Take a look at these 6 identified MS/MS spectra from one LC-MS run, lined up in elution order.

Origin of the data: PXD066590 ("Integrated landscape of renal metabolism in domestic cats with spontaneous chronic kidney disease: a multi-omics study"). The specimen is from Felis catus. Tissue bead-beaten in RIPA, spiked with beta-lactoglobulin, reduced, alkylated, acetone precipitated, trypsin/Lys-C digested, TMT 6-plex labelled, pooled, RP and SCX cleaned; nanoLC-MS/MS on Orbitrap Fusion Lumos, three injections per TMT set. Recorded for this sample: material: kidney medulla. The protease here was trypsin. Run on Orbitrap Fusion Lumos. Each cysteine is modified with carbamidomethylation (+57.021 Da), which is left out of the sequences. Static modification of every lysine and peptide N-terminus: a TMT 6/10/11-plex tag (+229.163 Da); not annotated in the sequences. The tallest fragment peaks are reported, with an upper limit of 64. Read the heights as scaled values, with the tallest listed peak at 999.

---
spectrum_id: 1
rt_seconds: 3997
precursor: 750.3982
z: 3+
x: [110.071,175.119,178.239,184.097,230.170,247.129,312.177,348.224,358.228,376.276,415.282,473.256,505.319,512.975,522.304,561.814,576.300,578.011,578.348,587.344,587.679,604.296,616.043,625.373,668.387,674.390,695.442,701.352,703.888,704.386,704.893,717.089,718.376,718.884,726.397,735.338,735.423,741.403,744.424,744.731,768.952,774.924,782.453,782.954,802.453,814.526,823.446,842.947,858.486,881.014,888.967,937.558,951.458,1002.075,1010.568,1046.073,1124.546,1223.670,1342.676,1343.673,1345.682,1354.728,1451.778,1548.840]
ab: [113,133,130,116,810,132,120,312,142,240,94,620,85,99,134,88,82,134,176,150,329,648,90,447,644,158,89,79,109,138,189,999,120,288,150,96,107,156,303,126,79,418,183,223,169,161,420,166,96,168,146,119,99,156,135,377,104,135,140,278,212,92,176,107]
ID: QDMPPPGGYGPIDYKR
Confidence: near certain, 99%
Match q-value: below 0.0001
Assigned peaks:
- y1, 175.119
- cleaved tag, 230.170
- y3 2+, 348.224
- b1, 358.228
- b2, 473.256
- a3, 576.300
- b3, 604.296
- y3, 695.442
- b4, 701.352
- y11 2+, 726.397
- precursor-NH3 3+, 744.731
- y12 2+, 774.924
- y13 2+, 823.446
- y14 2+, 888.967
- y8-NH3, 1223.670
- y10, 1354.728
- y11, 1451.778
- y12, 1548.840

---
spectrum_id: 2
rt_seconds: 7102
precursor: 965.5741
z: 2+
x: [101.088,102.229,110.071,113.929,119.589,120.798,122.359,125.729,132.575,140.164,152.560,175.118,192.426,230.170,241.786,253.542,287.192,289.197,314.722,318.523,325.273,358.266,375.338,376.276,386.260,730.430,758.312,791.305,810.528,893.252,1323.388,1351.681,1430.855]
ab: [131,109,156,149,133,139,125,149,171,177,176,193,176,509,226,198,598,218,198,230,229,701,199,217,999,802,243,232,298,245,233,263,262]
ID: GVPLTIYVQPEQK
Confidence: very likely, 90%
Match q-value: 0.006
Assigned peaks:
- cleaved tag, 230.170
- b1, 287.192
- a2, 358.266
- y1, 376.276
- b2, 386.260
- y4, 730.430
- b6, 810.528

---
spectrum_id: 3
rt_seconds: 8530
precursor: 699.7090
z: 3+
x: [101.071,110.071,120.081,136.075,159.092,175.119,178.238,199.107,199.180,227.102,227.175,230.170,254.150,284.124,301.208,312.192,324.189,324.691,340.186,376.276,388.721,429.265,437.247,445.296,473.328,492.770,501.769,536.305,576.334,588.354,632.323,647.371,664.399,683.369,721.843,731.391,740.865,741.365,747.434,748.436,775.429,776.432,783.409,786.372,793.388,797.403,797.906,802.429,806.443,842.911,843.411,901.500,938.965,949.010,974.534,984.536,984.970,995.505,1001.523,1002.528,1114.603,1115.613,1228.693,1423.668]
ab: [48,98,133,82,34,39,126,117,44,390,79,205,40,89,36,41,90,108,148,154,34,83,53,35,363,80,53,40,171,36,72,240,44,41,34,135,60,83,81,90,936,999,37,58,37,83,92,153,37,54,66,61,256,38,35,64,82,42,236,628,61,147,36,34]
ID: TDWVAVTLYACDPK
Confidence: near certain, 99%
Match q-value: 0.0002
Assigned peaks:
- Imm-Y, 136.075
- Imm-W, 159.092
- cleaved tag, 230.170
- y1, 376.276
- y2, 473.328
- y3, 588.354
- b3, 632.323
- b4, 731.391
- b5, 802.429
- b6, 901.500
- b7-H2O, 984.536

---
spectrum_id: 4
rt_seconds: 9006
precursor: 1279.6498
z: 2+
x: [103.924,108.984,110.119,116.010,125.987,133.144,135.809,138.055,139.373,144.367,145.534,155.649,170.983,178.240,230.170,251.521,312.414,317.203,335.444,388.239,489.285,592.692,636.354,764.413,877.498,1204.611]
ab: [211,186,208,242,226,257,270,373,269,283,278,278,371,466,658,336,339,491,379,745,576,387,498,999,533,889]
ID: SATFQIQSFDIVCSPVWTSR
Confidence: very likely, 90%
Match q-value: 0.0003
Assigned peaks:
- cleaved tag, 230.170
- b1, 317.203
- b2, 388.239
- b3, 489.285
- b4, 636.354
- b5, 764.413
- b6, 877.498
- y10, 1204.611

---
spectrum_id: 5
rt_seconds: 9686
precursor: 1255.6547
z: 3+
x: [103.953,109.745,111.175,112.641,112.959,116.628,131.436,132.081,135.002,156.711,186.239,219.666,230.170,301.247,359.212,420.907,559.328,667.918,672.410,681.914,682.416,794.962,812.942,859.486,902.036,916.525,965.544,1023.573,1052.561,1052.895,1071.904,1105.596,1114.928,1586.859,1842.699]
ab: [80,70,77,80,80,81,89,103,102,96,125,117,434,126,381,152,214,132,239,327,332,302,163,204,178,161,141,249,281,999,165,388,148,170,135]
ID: EISLWFKPEELVDYKPCAFDWIYE
Confidence: very likely, 90%
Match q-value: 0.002
Assigned peaks:
- cleaved tag, 230.170
- b1, 359.212
- b3, 559.328
- b4, 672.410
- b7 2+, 681.914
- b7 2+ M+1, 682.416
- b9 2+, 794.962
- b10 2+, 859.486
- b12 2+, 965.544

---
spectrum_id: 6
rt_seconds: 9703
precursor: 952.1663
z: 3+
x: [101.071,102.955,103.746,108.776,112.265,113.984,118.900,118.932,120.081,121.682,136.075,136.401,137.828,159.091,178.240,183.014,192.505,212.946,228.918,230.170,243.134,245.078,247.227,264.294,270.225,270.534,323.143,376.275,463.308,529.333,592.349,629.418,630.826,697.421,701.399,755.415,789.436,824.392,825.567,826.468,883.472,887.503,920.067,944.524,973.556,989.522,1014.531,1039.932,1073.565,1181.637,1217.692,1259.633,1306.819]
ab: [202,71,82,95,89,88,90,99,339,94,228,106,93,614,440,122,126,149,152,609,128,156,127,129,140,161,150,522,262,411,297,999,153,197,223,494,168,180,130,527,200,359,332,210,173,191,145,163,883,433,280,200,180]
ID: WLPAEYEDGFSLPFGWTPGVK
Confidence: very likely, 90%
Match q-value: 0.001
Assigned peaks:
- Imm-F, 120.081
- Imm-Y, 136.075
- Imm-W, 159.091
- cleaved tag, 230.170
- y1, 376.275
- b2, 529.333
- y4, 629.418
- b4, 697.421
- b5, 826.468
- y7, 973.556
- b6, 989.522
- y9, 1217.692
Likely interfering peptide: TLEQSVGEWLEAVGLQQYESK [z=3] - y2 463.308, y3 592.349, b4 701.399, y4 755.415, y5 883.472, b6 887.503, b7 944.524, b8 1073.565, y8 1181.637